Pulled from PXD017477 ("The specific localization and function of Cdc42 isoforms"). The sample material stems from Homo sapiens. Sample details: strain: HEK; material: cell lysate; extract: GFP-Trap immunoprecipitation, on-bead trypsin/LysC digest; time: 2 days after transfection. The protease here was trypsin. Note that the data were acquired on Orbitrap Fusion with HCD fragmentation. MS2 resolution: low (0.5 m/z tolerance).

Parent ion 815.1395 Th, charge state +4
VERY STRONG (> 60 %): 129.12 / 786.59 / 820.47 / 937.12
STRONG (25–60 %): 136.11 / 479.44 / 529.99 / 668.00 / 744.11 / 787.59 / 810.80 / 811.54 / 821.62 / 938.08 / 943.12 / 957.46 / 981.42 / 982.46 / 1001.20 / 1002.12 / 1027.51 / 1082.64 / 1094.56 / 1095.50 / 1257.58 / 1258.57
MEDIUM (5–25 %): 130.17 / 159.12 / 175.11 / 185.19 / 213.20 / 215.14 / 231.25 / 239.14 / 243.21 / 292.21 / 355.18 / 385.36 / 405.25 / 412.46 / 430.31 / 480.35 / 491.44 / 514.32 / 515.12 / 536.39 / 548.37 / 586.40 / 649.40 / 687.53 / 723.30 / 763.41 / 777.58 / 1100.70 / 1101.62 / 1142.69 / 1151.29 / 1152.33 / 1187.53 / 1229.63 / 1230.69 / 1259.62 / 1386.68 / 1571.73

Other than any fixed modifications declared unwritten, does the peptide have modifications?
None to report.

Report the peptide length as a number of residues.
The peptide is 26 residues long.

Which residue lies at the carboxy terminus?
R, that is, arginine.

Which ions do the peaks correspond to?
{"y16²⁺": 937.12, "y13²⁺": 786.59, "y7": 820.47, "precursor-H2O⁴⁺": 810.80, "y17²⁺": 1001.20, "b8": 1094.56, "b9": 1257.58, "b7": 981.42, "y8²⁺": 479.44, "b9 M+1": 1258.57, "imm. Y": 136.11, "y9²⁺": 529.99, "y17³⁺": 668.00, "b7 M+1": 982.46, "b11²⁺": 744.11, "b15²⁺": 943.12, "y8": 957.46, "b8 M+1": 1095.50, "y18²⁺": 1082.64, "imm. W": 159.12, "y1": 175.11, "b18²⁺": 1151.29, "b17²⁺": 1100.70, "a2": 292.21, "b5": 723.30, "b7²⁺": 491.44, "y10": 1187.53, "y6": 763.41, "y13-H2O²⁺": 777.58, "y11²⁺": 687.53, "y4": 536.39, "a9": 1229.63, "y5": 649.40, "b3-H2O": 430.31, "y3": 405.25, "y13": 1571.73}

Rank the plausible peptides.
1. YRQQFEELYKTEAPTWETHGNLMTER [99%]

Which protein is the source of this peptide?
Nucleoporin NUP188 (NUP188, Q5SRE5), residues 173 to 198.

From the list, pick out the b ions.
b5, b7, b8, b9, b11, b15, b17 and b18.

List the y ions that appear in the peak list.
y1, y3, y4, y5, y6, y7, y8, y9, y10, y11, y13, y16, y17 and y18.